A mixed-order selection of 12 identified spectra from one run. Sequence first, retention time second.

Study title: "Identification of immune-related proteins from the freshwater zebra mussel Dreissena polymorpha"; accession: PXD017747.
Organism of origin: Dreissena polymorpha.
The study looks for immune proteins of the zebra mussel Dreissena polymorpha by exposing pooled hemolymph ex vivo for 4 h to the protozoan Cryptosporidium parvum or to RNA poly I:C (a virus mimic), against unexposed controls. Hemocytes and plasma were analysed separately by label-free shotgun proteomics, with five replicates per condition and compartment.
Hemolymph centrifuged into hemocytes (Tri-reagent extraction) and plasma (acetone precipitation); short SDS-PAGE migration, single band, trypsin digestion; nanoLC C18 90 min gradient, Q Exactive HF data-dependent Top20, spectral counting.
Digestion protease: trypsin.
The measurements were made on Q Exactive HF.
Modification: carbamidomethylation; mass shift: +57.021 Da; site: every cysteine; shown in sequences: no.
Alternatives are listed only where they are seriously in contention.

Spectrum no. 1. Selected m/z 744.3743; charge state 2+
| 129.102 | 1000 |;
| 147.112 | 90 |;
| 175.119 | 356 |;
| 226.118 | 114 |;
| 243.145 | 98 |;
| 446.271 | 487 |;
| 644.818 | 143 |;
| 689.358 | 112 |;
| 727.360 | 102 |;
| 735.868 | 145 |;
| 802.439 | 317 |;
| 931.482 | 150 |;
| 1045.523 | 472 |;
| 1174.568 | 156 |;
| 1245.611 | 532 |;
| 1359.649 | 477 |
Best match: KNAENELQDATVR - 99%
Peak identities:
- y1, 175.12
- b2-17, 226.12
- b2, 243.15
- y4, 446.27
- y6, 689.36
- parent-17^2, 735.87
- y7, 802.44
- y8, 931.48
- y9, 1045.52
- y10, 1174.57
- y11, 1245.61
- y12, 1359.65
Eluted at 28.6 min

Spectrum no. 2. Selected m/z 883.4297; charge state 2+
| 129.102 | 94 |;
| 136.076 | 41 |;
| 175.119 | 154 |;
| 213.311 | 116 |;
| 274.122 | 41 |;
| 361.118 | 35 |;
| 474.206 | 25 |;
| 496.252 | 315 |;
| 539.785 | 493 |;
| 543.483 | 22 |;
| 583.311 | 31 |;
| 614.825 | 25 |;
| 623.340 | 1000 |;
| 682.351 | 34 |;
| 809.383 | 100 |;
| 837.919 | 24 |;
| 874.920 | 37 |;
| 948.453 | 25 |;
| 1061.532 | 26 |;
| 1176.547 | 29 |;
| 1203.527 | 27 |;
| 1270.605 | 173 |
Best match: ICEAVDLRPTDYSAR - 99%
Peak identities:
- Y immonium, 136.08
- y1, 175.12
- b2, 274.12
- internal CEA, 361.12
- b4, 474.21
- y4, 496.25
- y9^2, 539.79
- y12^2, 682.35
- y7, 809.38
- parent-17^2, 874.92
- y8-17, 948.45
- y9-17, 1061.53
- b11, 1270.61
Eluted at 49.2 min

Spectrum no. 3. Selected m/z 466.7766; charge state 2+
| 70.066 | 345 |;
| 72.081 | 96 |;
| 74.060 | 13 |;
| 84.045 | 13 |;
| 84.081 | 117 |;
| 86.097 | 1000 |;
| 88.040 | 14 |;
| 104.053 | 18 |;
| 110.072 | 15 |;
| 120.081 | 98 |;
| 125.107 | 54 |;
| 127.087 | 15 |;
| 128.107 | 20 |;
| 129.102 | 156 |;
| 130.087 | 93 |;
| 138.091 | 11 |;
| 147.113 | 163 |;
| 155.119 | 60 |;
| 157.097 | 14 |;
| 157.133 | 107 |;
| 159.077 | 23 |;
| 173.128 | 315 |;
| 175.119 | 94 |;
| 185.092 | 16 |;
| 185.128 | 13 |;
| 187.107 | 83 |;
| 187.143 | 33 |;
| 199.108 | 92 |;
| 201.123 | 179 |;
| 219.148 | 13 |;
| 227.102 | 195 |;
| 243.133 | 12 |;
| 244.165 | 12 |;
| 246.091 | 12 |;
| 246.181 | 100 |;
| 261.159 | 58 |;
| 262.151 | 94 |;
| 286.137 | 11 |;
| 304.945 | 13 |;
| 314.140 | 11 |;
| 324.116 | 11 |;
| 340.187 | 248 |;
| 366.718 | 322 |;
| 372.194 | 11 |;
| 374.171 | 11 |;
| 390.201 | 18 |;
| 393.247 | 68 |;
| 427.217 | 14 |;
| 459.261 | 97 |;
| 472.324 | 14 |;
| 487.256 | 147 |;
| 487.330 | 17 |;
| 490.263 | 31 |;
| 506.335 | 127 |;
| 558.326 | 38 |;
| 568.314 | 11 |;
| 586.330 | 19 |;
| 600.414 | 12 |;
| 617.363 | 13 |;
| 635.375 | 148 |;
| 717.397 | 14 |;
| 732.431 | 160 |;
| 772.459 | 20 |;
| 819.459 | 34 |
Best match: LSPELFVK - 99%
Peak identities:
- P immonium, 70.07
- V immonium, 72.08
- E-18 immonium, 84.05
- K-17 immonium, 84.08
- L/I immonium, 86.10
- F immonium, 120.08
- y1-18, 129.10
- y1-17, 130.09
- y1, 147.11
- internal SP-28, 157.10
- a2, 173.13
- internal SP, 185.09
- internal PE-28, 199.11
- b2, 201.12
- internal PE, 227.10
- internal EL, 243.13
- y2, 246.18
- internal LF, 261.16
- internal PEL, 340.19
- y6^2, 366.72
- internal ELF-18, 372.19
- internal ELF, 390.20
- y3, 393.25
- b4, 427.22
- internal PELF, 487.26
- y4, 506.34
- y5-18, 617.36
- y5, 635.38
- y6, 732.43
- y7, 819.46
Eluted at 58.0 min

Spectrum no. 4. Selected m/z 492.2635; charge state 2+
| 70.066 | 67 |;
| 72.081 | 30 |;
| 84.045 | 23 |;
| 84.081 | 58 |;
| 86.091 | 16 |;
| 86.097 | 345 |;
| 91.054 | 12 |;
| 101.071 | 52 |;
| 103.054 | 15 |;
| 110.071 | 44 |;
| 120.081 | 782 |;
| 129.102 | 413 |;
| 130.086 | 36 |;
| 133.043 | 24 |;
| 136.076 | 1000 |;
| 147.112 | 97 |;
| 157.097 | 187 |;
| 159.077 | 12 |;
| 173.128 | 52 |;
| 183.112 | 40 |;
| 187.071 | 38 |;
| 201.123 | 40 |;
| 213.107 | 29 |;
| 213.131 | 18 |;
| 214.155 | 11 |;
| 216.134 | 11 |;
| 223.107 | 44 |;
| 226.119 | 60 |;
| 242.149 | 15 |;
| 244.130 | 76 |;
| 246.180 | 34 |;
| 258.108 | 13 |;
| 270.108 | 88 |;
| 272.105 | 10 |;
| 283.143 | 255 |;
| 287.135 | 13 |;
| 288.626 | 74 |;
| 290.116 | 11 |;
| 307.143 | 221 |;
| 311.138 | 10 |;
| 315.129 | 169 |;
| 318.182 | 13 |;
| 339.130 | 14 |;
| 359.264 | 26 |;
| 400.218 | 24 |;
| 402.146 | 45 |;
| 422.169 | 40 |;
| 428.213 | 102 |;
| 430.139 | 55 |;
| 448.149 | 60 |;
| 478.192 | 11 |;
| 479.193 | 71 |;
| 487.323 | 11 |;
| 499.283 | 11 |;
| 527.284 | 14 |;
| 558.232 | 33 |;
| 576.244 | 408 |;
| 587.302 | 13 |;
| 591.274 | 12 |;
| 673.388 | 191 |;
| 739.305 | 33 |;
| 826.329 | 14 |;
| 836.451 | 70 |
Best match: FYGEQLVK - 98%
Peak identities:
- V immonium, 72.08
- E-18 immonium, 84.05
- K-17 immonium, 84.08
- L/I immonium, 86.10
- Q immonium, 101.07
- F immonium, 120.08
- y1-18, 129.10
- y1-17, 130.09
- Y immonium, 136.08
- y1, 147.11
- internal GE-28, 159.08
- internal GE, 187.07
- internal QL-28, 214.16
- internal QL, 242.15
- y2, 246.18
- internal EQ, 258.11
- a2, 283.14
- b2, 311.14
- internal GEQ, 315.13
- y3, 359.26
- internal GEQL, 428.21
- internal YGEQ, 478.19
- b4-18, 479.19
- y4, 487.32
- y6, 673.39
- y7, 836.45
Eluted at 49.8 min

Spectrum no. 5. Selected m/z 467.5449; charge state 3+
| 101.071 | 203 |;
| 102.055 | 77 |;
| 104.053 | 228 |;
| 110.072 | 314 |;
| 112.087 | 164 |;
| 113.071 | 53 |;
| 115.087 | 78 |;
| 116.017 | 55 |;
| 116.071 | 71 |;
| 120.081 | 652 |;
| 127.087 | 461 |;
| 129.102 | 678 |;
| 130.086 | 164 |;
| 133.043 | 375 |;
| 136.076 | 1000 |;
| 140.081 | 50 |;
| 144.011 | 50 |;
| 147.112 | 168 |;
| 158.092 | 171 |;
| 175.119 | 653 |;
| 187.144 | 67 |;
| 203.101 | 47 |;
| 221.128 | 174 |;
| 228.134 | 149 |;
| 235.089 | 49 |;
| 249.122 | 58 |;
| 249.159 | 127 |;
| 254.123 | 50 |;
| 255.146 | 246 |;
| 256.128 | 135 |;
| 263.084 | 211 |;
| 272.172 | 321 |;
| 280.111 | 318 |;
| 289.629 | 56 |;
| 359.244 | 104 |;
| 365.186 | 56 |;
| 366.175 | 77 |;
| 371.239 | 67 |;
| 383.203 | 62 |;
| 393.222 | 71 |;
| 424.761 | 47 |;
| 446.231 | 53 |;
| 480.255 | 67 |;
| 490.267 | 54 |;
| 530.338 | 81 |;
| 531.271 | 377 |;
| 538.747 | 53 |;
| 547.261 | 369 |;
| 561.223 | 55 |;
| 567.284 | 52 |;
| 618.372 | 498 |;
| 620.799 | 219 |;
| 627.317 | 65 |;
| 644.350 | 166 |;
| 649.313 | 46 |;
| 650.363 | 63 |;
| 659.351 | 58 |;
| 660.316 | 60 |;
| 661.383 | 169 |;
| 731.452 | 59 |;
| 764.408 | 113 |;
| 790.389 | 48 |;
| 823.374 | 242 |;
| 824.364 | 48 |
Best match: CFNRYEMQPR - 99%
Peak identities:
- Q immonium, 101.07
- E immonium, 102.06
- M immonium, 104.05
- R-17 immonium, 112.09
- F immonium, 120.08
- a1, 133.04
- Y immonium, 136.08
- y1-17, 158.09
- y1, 175.12
- y2-17, 255.15
- y2, 272.17
- a2, 280.11
- b4^2, 289.63
- y3-17, 383.20
- y4, 531.27
- y8-17^2, 538.75
- y8^2, 547.26
- b4-17, 561.22
- y9^2, 620.80
- y5, 660.32
- y6, 823.37
Eluted at 30.0 min

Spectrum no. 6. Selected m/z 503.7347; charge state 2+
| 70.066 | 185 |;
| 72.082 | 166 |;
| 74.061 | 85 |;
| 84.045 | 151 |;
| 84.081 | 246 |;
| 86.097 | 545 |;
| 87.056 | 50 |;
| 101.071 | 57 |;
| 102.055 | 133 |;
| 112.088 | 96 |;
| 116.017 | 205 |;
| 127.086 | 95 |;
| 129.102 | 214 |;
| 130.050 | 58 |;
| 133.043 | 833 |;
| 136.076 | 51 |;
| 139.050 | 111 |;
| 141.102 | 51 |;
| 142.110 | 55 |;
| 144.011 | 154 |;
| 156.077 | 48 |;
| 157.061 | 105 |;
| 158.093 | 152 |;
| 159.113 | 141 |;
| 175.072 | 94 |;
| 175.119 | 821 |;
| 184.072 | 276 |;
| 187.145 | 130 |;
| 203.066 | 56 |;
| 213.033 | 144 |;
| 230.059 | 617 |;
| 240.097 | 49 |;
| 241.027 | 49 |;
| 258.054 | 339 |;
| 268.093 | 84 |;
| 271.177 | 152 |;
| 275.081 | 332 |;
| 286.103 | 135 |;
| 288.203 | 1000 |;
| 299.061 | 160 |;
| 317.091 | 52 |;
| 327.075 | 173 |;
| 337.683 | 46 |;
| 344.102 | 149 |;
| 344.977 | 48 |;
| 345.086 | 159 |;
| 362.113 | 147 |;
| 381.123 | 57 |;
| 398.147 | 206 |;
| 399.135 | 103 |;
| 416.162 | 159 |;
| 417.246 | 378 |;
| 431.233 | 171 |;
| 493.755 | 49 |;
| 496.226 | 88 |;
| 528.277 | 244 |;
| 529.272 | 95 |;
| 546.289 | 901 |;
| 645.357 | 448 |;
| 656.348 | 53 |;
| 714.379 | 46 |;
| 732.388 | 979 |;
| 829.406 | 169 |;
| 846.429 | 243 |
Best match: CNSVEEIR - 99%
Peak identities:
- V immonium, 72.08
- E-18 immonium, 84.05
- L/I immonium, 86.10
- N immonium, 87.06
- E immonium, 102.06
- R-17 immonium, 112.09
- a1, 133.04
- y1-17, 158.09
- y1, 175.12
- b2-17, 258.05
- y2-17, 271.18
- b2, 275.08
- y2, 288.20
- b3-18, 344.10
- b3-17, 345.09
- b3, 362.11
- y3, 417.25
- y4-18, 528.28
- y4, 546.29
- y5, 645.36
- y6-18, 714.38
- y6, 732.39
- y7-17, 829.41
- y7, 846.43
Eluted at 24.9 min

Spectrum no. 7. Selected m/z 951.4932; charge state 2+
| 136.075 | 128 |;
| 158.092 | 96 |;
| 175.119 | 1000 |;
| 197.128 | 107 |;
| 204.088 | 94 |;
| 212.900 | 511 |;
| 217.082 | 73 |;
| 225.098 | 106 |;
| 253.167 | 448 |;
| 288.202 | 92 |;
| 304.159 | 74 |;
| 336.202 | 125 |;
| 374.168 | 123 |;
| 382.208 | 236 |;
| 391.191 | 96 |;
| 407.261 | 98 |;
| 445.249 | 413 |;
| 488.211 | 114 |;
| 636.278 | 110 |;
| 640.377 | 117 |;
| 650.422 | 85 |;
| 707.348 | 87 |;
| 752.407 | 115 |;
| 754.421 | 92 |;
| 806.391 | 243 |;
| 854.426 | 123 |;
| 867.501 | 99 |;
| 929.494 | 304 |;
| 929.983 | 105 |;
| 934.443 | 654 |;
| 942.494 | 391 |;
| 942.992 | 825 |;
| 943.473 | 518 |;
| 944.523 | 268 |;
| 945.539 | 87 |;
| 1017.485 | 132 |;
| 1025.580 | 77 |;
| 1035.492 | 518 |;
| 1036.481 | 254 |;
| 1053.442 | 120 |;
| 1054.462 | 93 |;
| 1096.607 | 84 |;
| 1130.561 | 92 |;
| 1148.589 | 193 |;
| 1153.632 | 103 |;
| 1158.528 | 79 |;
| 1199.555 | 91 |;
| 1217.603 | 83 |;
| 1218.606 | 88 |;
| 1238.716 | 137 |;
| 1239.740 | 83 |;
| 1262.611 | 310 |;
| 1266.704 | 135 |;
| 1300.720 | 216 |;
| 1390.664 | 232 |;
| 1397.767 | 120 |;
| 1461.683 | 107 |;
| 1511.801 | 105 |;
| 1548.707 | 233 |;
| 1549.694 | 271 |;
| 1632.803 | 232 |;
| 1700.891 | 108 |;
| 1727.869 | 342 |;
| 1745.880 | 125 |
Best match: LRELQNLTGAGIMNSER - 99%
Peak identities:
- y1-17, 158.09
- y1, 175.12
- internal SE, 217.08
- b2-17, 253.17
- y2, 304.16
- y3-17, 374.17
- b3-17, 382.21
- y3, 391.19
- y4-17, 488.21
- y5, 636.28
- b5, 640.38
- b6, 754.42
- y7, 806.39
- b7, 867.50
- y9, 934.44
- parent-18^2, 942.49
- parent-17^2, 942.99
- y10-18, 1017.49
- b9, 1025.58
- y10, 1035.49
- b10, 1096.61
- y11-18, 1130.56
- y11, 1148.59
- b11, 1153.63
- a12, 1238.72
- y12, 1262.61
- b12, 1266.70
- y13, 1390.66
- b13, 1397.77
- b14, 1511.80
- y15, 1632.80
- b16, 1727.87
Eluted at 53.9 min

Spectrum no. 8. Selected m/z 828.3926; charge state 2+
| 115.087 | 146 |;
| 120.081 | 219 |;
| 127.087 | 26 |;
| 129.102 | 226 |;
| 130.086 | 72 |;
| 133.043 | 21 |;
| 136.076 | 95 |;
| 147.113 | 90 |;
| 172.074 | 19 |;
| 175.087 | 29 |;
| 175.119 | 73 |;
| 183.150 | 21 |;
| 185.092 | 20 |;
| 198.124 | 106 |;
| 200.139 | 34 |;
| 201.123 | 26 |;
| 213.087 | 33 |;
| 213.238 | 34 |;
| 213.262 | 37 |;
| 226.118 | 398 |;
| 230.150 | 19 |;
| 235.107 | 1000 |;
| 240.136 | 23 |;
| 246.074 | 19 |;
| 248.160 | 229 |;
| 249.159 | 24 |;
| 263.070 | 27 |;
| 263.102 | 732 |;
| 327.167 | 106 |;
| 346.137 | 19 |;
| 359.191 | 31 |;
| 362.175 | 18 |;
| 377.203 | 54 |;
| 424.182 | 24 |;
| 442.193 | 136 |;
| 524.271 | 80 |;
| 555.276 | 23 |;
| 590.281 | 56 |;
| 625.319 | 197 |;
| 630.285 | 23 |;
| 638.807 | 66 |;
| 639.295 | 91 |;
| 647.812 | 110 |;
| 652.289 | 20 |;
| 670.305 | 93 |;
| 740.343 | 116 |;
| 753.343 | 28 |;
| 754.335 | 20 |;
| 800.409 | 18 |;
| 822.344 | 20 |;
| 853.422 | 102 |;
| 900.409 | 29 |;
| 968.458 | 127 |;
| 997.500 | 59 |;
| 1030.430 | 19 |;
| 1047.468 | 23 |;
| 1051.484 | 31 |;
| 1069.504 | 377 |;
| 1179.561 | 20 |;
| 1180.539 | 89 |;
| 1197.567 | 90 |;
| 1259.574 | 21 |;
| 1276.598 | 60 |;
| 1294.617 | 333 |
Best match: DFVPQTDLDTFETK - 99%
Peak identities:
- F immonium, 120.08
- y1-18, 129.10
- y1-17, 130.09
- y1, 147.11
- internal PQ-28, 198.12
- internal PQ, 226.12
- y2-18, 230.15
- a2, 235.11
- y2, 248.16
- b2, 263.10
- internal PQT, 327.17
- y3-18, 359.19
- y3, 377.20
- internal PQTD, 442.19
- y4, 524.27
- internal PQTDL, 555.28
- y10-18^2, 590.28
- y5, 625.32
- y11-18^2, 638.81
- y11-17^2, 639.30
- y11^2, 647.81
- internal PQTDLD, 670.31
- y6, 740.34
- y8, 968.46
- y9, 1069.50
- y10-18, 1179.56
- y10-17, 1180.54
- y10, 1197.57
- y11-18, 1276.60
- y11, 1294.62
Eluted at 72.2 min

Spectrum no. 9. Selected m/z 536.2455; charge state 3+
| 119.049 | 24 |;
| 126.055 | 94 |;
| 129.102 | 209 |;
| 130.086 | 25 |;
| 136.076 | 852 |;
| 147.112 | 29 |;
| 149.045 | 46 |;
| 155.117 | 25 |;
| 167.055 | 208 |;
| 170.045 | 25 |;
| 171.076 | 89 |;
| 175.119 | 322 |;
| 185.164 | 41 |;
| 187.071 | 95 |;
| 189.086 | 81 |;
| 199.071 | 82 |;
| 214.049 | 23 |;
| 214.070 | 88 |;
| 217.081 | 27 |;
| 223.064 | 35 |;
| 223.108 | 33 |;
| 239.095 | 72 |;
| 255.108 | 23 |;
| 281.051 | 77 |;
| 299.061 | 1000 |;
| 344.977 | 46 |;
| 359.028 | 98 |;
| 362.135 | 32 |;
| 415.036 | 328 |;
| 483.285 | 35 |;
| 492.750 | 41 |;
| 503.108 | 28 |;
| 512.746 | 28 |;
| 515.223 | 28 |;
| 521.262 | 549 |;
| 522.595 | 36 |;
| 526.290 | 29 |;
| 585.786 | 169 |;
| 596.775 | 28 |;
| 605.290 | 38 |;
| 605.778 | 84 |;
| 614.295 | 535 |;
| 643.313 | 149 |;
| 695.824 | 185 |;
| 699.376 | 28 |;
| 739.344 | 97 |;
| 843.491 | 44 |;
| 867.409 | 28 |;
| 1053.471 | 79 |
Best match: ESYGEGGQRGPAQDR - 99%
Peak identities:
- Y immonium, 136.08
- y1, 175.12
- internal GE, 187.07
- a2, 189.09
- b2-18, 199.07
- b2, 217.08
- b3-18, 362.14
- y9^2, 492.75
- y10-17^2, 512.75
- y10^2, 521.26
- y11^2, 585.79
- y12-18^2, 605.29
- y12-17^2, 605.78
- y12^2, 614.30
- y6, 643.31
- y13^2, 695.82
- y14^2, 739.34
Eluted at 15.5 min

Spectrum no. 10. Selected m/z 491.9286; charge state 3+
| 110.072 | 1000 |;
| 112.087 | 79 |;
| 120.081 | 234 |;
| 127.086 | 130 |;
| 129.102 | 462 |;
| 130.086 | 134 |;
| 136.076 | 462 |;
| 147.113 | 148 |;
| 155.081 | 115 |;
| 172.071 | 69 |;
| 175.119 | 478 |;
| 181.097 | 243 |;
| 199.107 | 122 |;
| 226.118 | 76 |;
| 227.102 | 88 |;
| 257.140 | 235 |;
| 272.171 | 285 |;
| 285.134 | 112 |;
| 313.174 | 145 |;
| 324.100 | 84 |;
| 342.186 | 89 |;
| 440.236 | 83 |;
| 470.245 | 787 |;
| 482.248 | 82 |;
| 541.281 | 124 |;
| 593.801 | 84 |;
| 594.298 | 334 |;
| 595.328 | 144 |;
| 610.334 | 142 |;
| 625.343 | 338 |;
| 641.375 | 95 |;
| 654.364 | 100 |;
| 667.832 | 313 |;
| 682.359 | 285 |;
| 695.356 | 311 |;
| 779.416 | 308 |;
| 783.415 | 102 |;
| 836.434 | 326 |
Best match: RGGAQPAGPGPANAPR - 99%
Peak identities:
- R-17 immonium, 112.09
- y1, 175.12
- internal PAG, 226.12
- y2, 272.17
- y6^2, 313.17
- b4, 342.19
- b5, 470.25
- y13-17^2, 593.80
- y6, 625.34
- y7, 682.36
- b8, 695.36
- y8, 779.42
- y9, 836.43
Eluted at 16.9 min

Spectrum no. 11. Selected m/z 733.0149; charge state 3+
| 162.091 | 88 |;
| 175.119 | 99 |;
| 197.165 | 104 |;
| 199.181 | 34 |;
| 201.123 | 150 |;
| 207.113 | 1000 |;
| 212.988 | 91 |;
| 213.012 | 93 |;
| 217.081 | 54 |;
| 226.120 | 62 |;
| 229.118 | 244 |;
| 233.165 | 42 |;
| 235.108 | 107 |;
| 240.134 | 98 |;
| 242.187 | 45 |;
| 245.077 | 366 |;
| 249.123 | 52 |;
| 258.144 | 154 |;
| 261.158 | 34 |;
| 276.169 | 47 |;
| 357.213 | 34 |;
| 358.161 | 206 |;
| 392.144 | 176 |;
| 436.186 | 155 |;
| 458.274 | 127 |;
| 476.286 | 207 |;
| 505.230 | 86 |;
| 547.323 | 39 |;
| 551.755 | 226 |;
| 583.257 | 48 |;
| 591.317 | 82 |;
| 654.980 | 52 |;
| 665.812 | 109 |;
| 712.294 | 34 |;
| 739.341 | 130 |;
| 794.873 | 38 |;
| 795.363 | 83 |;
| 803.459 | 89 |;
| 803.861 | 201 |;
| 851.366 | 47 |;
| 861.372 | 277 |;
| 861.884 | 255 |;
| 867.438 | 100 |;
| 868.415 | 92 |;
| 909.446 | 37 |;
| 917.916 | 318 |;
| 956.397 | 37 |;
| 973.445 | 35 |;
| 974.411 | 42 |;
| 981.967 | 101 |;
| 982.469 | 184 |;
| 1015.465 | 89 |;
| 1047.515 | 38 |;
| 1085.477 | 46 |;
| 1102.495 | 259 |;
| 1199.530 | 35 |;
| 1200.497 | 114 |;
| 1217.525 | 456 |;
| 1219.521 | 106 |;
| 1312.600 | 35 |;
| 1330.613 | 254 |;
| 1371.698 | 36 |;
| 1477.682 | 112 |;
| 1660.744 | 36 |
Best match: SFKLDEFLDSFREFCEK - 99%
Peak identities:
- internal LD-28, 201.12
- a2, 207.11
- internal DE-28, 217.08
- internal LD, 229.12
- internal FL-28, 233.17
- b2, 235.11
- internal KL, 242.19
- internal DE, 245.08
- y2-18, 258.14
- internal FL, 261.16
- internal FK, 276.17
- internal KLD, 357.21
- internal LDE, 358.16
- internal DEF, 392.14
- y3, 436.19
- b4-18, 458.27
- b4, 476.29
- internal LDEF, 505.23
- y8^2, 551.76
- y4, 583.26
- b5, 591.32
- y15^3, 654.98
- y10^2, 665.81
- y5, 712.29
- y11^2, 739.34
- y12-18^2, 794.87
- y12-17^2, 795.36
- y12^2, 803.86
- y6-17, 851.37
- y13^2, 861.37
- b7, 867.44
- y6, 868.42
- y14^2, 917.92
- y15-17^2, 973.45
- y15^2, 981.97
- y15^2 iso1, 982.47
- y7, 1015.47
- y8-17, 1085.48
- y8, 1102.50
- y9-18, 1199.53
- y9-17, 1200.50
- y9, 1217.53
- b11-17, 1312.60
- y10, 1330.61
- y11, 1477.68
Eluted at 80.0 min

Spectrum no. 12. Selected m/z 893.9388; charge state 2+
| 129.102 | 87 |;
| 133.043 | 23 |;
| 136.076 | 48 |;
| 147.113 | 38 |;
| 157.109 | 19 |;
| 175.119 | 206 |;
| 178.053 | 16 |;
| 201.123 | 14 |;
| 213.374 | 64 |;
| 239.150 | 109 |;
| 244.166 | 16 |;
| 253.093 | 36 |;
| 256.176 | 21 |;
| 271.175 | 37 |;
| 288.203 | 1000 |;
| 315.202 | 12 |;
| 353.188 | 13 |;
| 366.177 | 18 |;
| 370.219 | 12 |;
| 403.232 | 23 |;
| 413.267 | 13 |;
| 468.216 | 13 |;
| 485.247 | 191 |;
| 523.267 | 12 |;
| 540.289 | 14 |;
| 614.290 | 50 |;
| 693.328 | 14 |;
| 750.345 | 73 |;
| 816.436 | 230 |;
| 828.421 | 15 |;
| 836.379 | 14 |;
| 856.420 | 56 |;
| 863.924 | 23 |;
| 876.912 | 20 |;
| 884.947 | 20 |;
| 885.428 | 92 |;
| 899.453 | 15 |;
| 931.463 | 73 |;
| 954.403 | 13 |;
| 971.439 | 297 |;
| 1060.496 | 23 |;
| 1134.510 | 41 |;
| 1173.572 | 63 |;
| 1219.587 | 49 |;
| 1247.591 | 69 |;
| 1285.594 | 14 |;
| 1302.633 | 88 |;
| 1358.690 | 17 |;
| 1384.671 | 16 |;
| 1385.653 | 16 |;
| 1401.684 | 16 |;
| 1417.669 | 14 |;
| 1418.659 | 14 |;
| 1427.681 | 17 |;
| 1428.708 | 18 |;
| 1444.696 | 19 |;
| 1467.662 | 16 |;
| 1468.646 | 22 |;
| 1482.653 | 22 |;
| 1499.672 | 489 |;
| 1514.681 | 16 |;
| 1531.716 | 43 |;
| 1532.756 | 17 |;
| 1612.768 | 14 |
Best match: VRNDELEDYLHDIR - 99%
Peak identities:
- Y immonium, 136.08
- y1-18, 157.11
- y1, 175.12
- b2-17, 239.15
- internal HD, 253.09
- b2, 256.18
- y2-17, 271.18
- y2, 288.20
- b3-17, 353.19
- internal LHD, 366.18
- b3, 370.22
- y3, 403.23
- b4-17, 468.22
- b4, 485.25
- y4-17, 523.27
- y4, 540.29
- b5, 614.29
- b12^2, 750.35
- y6, 816.44
- a7, 828.42
- b7, 856.42
- parent-18^2, 884.95
- parent-17^2, 885.43
- y7, 931.46
- b8-17, 954.40
- b8, 971.44
- y8, 1060.50
- b9, 1134.51
- y9, 1173.57
- b10, 1247.59
- y10-17, 1285.59
- y10, 1302.63
- b11, 1384.67
- y11, 1417.67
- b12-17, 1482.65
- b12, 1499.67
- y12-17, 1514.68
- y12, 1531.72
- b13, 1612.77
Eluted at 57.8 min